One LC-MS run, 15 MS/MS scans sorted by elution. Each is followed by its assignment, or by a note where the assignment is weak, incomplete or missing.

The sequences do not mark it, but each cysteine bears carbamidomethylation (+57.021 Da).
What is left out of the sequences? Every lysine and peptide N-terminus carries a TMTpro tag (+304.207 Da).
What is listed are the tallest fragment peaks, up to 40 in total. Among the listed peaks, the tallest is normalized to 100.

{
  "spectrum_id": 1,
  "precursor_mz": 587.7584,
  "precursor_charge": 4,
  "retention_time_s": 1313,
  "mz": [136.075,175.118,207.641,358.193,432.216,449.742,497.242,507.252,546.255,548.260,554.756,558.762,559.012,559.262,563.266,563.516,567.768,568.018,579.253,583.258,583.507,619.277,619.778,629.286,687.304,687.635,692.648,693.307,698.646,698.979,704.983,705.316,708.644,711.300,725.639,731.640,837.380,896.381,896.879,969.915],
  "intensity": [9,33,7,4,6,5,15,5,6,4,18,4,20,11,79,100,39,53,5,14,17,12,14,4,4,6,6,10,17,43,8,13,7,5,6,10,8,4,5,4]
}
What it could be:
- HSGSRS[Phospho]DEDRYQNGAER, tentative
- HS[Phospho]GSRSDEDRYQNGAER, speculative
- HSGS[Phospho]RSDEDRYQNGAER, speculative
Same sequence; the site is what is uncertain.
Fragment matches (top candidate): 136.075 imm Y; 175.118 y1; 432.216 y4; 449.742 b6-98^2; 497.242 y8^2; 507.252 b7-98^2; 546.255 y5; 554.756 y9^2; 563.266 parent-98^4; 563.516 parent-98^4 13C; 583.258 parent-18^4; 583.507 parent-17^4; 619.277 y10^2; 619.778 y10^2 13C; 629.286 b9-98^2; 711.300 y12-98^2; 837.380 y7

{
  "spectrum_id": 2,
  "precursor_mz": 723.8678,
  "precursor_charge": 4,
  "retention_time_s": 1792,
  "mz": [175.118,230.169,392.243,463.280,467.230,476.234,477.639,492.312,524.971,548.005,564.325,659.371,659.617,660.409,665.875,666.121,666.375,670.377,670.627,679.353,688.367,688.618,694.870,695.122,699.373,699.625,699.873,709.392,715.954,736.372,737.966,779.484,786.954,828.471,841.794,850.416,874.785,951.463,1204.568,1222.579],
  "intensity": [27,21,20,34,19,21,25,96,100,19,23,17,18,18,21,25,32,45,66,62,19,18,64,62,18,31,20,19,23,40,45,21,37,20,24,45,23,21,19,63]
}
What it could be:
- SATDGNTSTT[Phospho]PPTS[Phospho]AKKR, fair
- SATDGNTSTT[Phospho]PPT[Phospho]SAKKR, speculative
Same sequence; the site is what is uncertain.
Fragment matches (top candidate): 175.118 y1; 392.243 b1; 463.280 b2; 524.971 y8^3; 564.325 b3; 679.353 b4; 699.373 parent-98^4; 699.625 parent-98^4 13C; 699.873 parent-98^4 13C2; 736.372 b5; 737.966 y8-98^2; 786.954 y8^2; 828.471 y9-98^2; 850.416 b6; 951.463 b7; 1222.579 b10-98

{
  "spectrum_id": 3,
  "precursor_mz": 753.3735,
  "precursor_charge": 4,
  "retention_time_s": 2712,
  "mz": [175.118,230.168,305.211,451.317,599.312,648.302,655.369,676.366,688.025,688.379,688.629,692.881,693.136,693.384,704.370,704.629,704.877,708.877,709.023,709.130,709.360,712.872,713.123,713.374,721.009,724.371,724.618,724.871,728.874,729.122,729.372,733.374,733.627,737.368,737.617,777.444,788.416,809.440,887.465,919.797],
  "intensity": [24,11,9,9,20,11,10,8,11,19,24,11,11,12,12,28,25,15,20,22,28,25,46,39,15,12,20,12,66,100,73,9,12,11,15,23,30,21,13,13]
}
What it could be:
- TQGAGS[Phospho]PRSS[Phospho]PSHTISRPIPM[Oxidation]PIR, speculative
- T[Phospho]QGAGSPRSS[Phospho]PSHTISRPIPM[Oxidation]PIR, speculative
Same sequence; the site is what is uncertain.
Fragment matches (top candidate): 175.118 y1; 648.302 b10-98^2; 709.023 y18^3; 709.360 y18^3 13C; 728.874 parent-98^4; 729.122 parent-98^4 13C; 729.372 parent-98^4 13C2; 737.368 parent-64^4; 737.617 parent-64^4 13C; 777.444 y14-64^2; 788.416 b6-98; 809.440 y14^2; 887.465 y16-98^2

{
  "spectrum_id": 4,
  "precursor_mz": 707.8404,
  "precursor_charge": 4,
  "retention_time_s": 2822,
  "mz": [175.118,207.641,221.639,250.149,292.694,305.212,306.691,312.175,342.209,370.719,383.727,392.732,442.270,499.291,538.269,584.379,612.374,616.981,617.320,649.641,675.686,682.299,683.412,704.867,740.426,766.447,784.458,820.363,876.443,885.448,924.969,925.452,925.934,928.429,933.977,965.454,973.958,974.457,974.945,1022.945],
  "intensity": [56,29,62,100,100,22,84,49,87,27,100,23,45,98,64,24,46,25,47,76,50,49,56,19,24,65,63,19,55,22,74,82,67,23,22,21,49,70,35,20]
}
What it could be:
- HGLATPPLSSTLRS[Phospho]PSHS[Phospho]PEHR, fair
- HGLATPPLSS[Phospho]TLRSPSHS[Phospho]PEHR, speculative
- HGLATPPLS[Phospho]STLRSPSHS[Phospho]PEHR, speculative
- HGLATPPLSSTLRS[Phospho]PS[Phospho]HSPEHR, speculative
Same sequence; the site is what is uncertain.
Fragment matches (top candidate): 175.118 y1; 221.639 b1^2; 250.149 b2^2; 305.212 tag ion; 306.691 b3^2; 312.175 y2; 342.209 b4^2; 383.727 b5-18^2; 392.732 b5^2; 442.270 b1; 499.291 b2; 538.269 y4; 584.379 a3; 612.374 b3; 682.299 y17^3; 683.412 b4; 740.426 b12^2; 766.447 b5-18; 784.458 b5; 820.363 y14-98^2; 928.429 y8-98; 973.958 y17-98^2; 974.457 y17-98^2 13C; 1022.945 y17^2

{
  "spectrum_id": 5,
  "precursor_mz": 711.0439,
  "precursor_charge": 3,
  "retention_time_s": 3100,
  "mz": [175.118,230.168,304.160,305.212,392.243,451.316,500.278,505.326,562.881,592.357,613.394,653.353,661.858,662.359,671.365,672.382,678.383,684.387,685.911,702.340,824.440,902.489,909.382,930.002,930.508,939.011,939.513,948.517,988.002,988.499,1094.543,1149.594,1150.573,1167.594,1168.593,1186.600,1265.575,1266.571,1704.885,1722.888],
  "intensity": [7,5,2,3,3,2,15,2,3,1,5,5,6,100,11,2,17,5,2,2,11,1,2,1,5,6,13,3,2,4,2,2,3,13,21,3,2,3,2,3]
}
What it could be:
- SS[Phospho]SDMDLQKK, tentative
- SSS[Phospho]DMDLQKK, tentative
Same sequence; the site is what is uncertain.
Fragment matches (top candidate): 305.212 tag ion; 392.243 b1; 451.316 y1; 562.881 y4^2; 678.383 parent-98^3; 685.911 y6^2; 909.382 b6-98; 1722.888 y9-17

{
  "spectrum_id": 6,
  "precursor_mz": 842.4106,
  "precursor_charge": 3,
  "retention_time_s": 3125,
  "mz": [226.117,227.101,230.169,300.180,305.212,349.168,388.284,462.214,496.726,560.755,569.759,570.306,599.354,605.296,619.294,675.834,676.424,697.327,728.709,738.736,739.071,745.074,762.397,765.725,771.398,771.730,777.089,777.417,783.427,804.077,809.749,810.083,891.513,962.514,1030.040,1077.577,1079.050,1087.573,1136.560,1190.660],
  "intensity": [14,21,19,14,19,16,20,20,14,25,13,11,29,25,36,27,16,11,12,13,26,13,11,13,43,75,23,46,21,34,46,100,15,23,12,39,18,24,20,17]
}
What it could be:
- S[Phospho]RS[Phospho]PESQVIGENTKQP, good
Share of listed intensity explained: 41%
Order not fixed by the main ion series: S1-V8, G10-E11, N12-T13, K14-P16
Fragment matches: 226.117 y2-18; 227.101 y2-17; 305.212 tag ion; 349.168 b3-98^2; 462.214 b5-98^2; 569.759 b7-98^2; 619.294 b8-98^2; 675.834 b9-98^2; 676.424 y3; 697.327 b3-98; 809.749 parent-98^3; 810.083 parent-98^3 13C; 891.513 y5; 1077.577 y7; 1190.660 y8

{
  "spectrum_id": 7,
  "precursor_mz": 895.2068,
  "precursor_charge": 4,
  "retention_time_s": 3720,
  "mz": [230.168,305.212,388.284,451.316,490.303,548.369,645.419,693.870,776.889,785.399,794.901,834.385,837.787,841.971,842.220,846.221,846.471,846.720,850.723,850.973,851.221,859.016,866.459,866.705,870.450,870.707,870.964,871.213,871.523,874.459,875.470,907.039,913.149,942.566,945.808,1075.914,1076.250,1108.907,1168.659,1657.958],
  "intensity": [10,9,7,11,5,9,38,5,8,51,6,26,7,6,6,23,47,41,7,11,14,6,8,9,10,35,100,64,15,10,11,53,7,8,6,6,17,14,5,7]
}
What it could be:
- RAASS[Phospho]DQLRDNS[Phospho]PPPAFKPEPPK, tentative
- RAAS[Phospho]SDQLRDNS[Phospho]PPPAFKPEPPK, speculative
Same sequence; the site is what is uncertain.
Fragment matches (top candidate): 305.212 tag ion; 451.316 y1; 548.369 y2; 645.419 y3; 693.870 b10-98^2; 834.385 b12-98^2; 870.707 parent-98^4; 870.964 parent-98^4 13C; 871.213 parent-98^4 13C2; 874.459 b6-98; 875.470 b6-98 13C; 907.039 y11^2; 942.566 internal PPPAFK

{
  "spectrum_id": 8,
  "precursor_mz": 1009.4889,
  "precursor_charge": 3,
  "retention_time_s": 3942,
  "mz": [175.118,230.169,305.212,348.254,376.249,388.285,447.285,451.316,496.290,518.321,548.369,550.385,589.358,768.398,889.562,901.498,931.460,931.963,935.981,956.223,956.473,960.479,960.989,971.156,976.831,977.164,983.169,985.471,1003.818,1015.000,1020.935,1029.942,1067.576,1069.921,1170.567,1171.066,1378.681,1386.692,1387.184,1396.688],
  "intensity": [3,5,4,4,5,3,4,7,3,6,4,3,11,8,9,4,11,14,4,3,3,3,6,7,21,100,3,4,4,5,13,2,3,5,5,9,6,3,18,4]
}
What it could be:
- AAAAPGASPS[Phospho]PGGDAAWSEAGPGPRPLAR, good
Share of listed intensity explained: 35%
Order not fixed by the main ion series: P5-S8, P9-S10, P11-D14, A15-E19, A20-A28
Fragment matches: 175.118 y1; 305.212 tag ion; 348.254 a1; 376.249 b1; 447.285 b2; 496.290 y10^2; 518.321 b3; 589.358 b4; 768.398 y15^2; 901.498 b8; 931.460 y19^2; 931.963 y19^2 13C; 976.831 parent-98^3; 1003.818 parent-17^3; 1067.576 b10-98; 1170.567 y25-98^2; 1171.066 y25-98^2 13C

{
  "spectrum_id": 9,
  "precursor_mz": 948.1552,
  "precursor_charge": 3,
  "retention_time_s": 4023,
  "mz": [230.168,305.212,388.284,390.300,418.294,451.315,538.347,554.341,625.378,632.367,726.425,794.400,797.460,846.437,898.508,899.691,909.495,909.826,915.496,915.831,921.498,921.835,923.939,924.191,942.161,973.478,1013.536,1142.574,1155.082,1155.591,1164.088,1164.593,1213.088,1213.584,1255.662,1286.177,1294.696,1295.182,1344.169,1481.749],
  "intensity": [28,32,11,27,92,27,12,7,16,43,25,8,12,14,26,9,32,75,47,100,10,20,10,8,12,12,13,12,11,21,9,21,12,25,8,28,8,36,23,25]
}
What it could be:
- IPCKSS[Phospho]PELEDTATSSK, good
- IPCKS[Phospho]SPELEDTATSSK, speculative
Same sequence; the site is what is uncertain.
Share of listed intensity explained: 62%
Order not fixed by the main ion series: P2-K4, S5-S6, P7-E8
Fragment matches (top candidate): 305.212 tag ion; 390.300 a1; 418.294 b1; 451.315 y1; 538.347 y2; 554.341 b4^2; 625.378 y3; 632.367 b6-98^2; 726.425 y4; 794.400 b8^2; 797.460 y5; 898.508 y6; 915.496 parent-98^3; 915.831 parent-98^3 13C; 1013.536 y7; 1142.574 y8; 1164.088 y16-98^2; 1164.593 y16-98^2 13C; 1213.088 y16^2; 1213.584 y16^2 13C; 1255.662 y9; 1481.749 y11

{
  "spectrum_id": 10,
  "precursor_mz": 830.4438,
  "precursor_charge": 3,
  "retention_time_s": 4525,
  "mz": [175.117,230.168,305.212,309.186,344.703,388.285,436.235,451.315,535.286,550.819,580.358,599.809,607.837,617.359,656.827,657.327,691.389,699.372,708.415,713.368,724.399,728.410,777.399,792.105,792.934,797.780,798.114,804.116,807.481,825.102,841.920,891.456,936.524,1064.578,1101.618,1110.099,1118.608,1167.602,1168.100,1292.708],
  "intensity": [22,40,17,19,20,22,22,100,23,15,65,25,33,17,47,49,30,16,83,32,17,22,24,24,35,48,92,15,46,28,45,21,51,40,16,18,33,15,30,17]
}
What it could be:
- RSS[Phospho]AIGIENIQEVQEK, tentative
- RS[Phospho]SAIGIENIQEVQEK, speculative
Same sequence; the site is what is uncertain.
Fragment matches (top candidate): 305.212 tag ion; 309.186 b3-98^2; 344.703 b4-98^2; 451.315 y1; 535.286 b7^2; 550.819 b8-98^2; 580.358 y2; 599.809 b8^2; 607.837 b9-98^2; 617.359 b3-98; 656.827 b9^2; 657.327 b9^2 13C; 691.389 y3-17; 708.415 y3; 713.368 b10^2; 728.410 b11-98^2; 777.399 b11^2; 792.934 b12-98^2; 797.780 parent-98^3; 798.114 parent-98^3 13C; 807.481 y4; 841.920 b12^2; 891.456 b13^2; 936.524 y5; 1064.578 y6

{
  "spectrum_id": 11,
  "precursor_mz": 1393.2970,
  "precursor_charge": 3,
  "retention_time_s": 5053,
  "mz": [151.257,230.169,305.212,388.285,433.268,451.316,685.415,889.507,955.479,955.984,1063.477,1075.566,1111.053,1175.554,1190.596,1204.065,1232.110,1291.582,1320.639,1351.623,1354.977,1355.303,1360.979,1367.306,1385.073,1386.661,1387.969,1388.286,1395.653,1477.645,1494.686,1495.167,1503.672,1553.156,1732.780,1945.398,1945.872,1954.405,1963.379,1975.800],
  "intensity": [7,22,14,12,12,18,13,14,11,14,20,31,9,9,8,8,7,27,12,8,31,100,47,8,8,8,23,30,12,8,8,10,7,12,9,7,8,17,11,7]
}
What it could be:
- QEEEQDLDGEKGPSS[Phospho]EGPEEEDGEGFSFK, tentative
- QEEEQDLDGEKGPS[Phospho]SEGPEEEDGEGFSFK, tentative
Same sequence; the site is what is uncertain.
Fragment matches (top candidate): 305.212 tag ion; 433.268 b1; 451.316 y1; 685.415 y3; 889.507 y5; 955.479 b11^2; 955.984 b11^2 13C; 1063.477 b6; 1075.566 y7; 1190.596 y8; 1291.582 b8; 1477.645 b10

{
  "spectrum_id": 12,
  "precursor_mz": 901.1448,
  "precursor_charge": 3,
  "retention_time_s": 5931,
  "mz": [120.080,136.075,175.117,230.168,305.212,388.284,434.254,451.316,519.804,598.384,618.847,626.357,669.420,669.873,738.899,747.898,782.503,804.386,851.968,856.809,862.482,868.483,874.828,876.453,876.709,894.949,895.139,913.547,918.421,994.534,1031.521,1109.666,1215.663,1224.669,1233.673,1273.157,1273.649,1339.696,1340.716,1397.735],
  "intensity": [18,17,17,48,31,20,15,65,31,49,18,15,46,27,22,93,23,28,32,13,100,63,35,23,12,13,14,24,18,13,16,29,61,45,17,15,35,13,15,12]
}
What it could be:
- EGKDVNSSS[Phospho]PVMLAFK, good
- EGKDVNSS[Phospho]SPVMLAFK, speculative
Same sequence; the site is what is uncertain.
Share of listed intensity explained: 46%
Order not fixed by the main ion series: G2-D4, V5-N6, S8-S9, P10-V11
Fragment matches (top candidate): 120.080 imm F; 305.212 tag ion; 434.254 b1; 451.316 y1; 519.804 b4^2; 598.384 y2; 626.357 b6^2; 669.420 y3; 669.873 b7^2; 747.898 b9-98^2; 782.503 y4; 868.483 parent-98^3; 894.949 b11^2; 895.139 parent-18^3; 913.547 y5; 1109.666 y7

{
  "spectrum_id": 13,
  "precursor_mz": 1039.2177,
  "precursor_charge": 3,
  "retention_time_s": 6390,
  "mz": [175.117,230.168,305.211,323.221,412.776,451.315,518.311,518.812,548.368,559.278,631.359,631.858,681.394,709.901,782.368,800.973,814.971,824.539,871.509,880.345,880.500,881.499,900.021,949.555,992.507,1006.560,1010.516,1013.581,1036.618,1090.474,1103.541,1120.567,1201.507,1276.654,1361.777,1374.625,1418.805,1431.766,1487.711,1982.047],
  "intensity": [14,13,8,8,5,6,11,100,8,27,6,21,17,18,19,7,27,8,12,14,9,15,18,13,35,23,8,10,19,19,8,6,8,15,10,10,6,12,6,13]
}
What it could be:
- SKPDPEVGPLLGVQPLPGS[Phospho]PTADR, firm
Share of listed intensity explained: 82%
Order not fixed by the main ion series: S1-K2, P3-D4, P5-E6, P9-L10, P15-L16, P17-S19, P20-D23
Fragment matches: 175.117 y1; 305.211 tag ion; 412.776 b2^2; 518.812 b4^2; 559.278 y5; 631.858 b6^2; 681.394 b7^2; 709.901 b8^2; 782.368 y8-98; 814.971 b10^2; 824.539 b2; 871.509 b11^2; 880.345 y8; 900.021 b12^2; 949.555 b13^2; 992.507 y10-98; 1006.560 parent-98^3; 1013.581 b14^2; 1036.618 b4; 1090.474 y10; 1120.567 y11-98; 1201.507 y11-17; 1276.654 y13-98; 1361.777 b7; 1374.625 y13; 1418.805 b8; 1487.711 y14; 1982.047 y20-98

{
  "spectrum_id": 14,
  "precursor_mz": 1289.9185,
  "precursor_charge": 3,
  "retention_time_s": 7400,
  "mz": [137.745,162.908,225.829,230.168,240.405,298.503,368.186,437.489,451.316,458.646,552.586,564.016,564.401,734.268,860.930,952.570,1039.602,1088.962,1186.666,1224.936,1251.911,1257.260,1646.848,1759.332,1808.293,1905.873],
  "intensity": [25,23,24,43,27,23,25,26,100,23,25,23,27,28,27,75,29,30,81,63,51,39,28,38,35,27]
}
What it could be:
- SEDDS[Phospho]AKFDS[Phospho]NEEDSASVFSPSFGLK, speculative
- SEDDS[Phospho]AKFDSNEEDS[Phospho]ASVFSPSFGLK, speculative
- S[Phospho]EDDS[Phospho]AKFDSNEEDSASVFSPSFGLK, speculative
- SEDDS[Phospho]AKFDSNEEDSAS[Phospho]VFSPSFGLK, speculative
Same sequence; the site is what is uncertain.
Fragment matches (top candidate): 451.316 y1; 564.401 y2; 952.570 y6; 1039.602 y7; 1186.666 y8; 1257.260 parent-98^3

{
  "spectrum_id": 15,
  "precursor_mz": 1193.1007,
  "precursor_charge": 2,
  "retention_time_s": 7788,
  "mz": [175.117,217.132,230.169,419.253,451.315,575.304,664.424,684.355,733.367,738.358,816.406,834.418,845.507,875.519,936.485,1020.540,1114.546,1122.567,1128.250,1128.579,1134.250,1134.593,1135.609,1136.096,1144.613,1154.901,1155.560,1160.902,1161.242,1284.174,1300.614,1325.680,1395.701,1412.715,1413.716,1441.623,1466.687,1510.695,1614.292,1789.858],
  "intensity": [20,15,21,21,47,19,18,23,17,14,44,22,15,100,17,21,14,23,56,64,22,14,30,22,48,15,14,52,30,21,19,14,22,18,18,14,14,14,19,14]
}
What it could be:
- NSS[Phospho]YFVEWIPNNVK, fair
- NS[Phospho]SYFVEWIPNNVK, speculative
Same sequence; the site is what is uncertain.
Fragment matches (top candidate): 419.253 b1; 451.315 y1; 575.304 b3-98; 664.424 y3; 875.519 y5; 1412.715 b9-98; 1413.716 b9-98 13C

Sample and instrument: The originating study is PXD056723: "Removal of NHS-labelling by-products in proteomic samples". Species in the dataset: Homo sapiens and Bos taurus. The study develops a post-labelling treatment to reverse over-labelling of serine, threonine and tyrosine residues by NHS-ester isobaric (TMT) reagents, aiming to improve identification and quantitation. A BSA/casein digest was treated with methanol, ammonium hydroxide, hydroxylamine or methylamine, and TMTpro-labelled Expi293 human cell peptides were quenched with Tris, hydroxylamine or methylamine, then pooled and phospho-enriched to test compatibility with phosphopeptides. The digesting enzyme was trypsin. Tandem mass spectra were obtained on Orbitrap Ascend by means of HCD fragmentation.